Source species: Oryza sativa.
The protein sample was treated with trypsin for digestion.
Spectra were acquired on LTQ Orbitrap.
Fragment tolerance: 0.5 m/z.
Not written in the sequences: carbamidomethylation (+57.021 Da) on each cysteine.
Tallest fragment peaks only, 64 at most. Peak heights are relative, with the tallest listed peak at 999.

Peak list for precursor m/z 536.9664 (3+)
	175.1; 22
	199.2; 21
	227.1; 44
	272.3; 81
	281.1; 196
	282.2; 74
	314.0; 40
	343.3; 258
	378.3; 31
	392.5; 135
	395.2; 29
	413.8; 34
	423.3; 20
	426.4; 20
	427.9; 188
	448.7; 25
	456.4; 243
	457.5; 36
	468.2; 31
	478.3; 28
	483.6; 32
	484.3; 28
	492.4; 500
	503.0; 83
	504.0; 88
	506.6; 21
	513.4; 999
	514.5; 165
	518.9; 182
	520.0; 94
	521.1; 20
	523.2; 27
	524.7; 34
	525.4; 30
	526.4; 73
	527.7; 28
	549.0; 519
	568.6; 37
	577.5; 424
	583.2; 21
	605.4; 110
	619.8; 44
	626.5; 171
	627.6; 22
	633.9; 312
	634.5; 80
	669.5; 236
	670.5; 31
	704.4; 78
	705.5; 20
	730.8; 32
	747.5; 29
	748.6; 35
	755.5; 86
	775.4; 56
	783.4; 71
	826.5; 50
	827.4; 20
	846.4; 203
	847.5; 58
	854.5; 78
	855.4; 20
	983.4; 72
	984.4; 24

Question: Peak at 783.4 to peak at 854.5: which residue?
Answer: gap=71.1; residue=alanine (A); residue mass=71.0

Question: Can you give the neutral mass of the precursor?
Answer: A neutral mass of 1607.877 Da follows from (m/z − 1.00728) × 3.

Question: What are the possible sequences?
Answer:
1. KEHQFLAELGLAPR (prob. 99%)

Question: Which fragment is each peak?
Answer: 175.1: y1+; 272.3: y2+; 343.3: y3+; 456.4: y4+; 513.4: y5+; 626.5: y6+; 755.5: y7+; 826.5: y8+; 413.8: y8++; 523.2: b4+; 783.4: b6+; 392.5: b6++; 854.5: b7+; 427.9: b7++; 492.4: b8++; 549.0: b9++; 577.5: b10++; 633.9: b11++; 669.5: b12++; 457.5: y4+ isotope; 514.5: y5+ isotope; 627.6: y6+ isotope; 827.4: y8+ isotope; 855.4: b7+ isotope

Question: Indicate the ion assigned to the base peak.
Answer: The peak at m/z 513.4 is assigned to y5+, which represents the last 5 residues (GLAPR), charge 1+.

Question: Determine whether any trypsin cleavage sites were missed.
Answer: missed=1; after K1.

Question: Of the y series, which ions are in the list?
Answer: y1, y2, y3, y4, y5, y6, y7 and y8.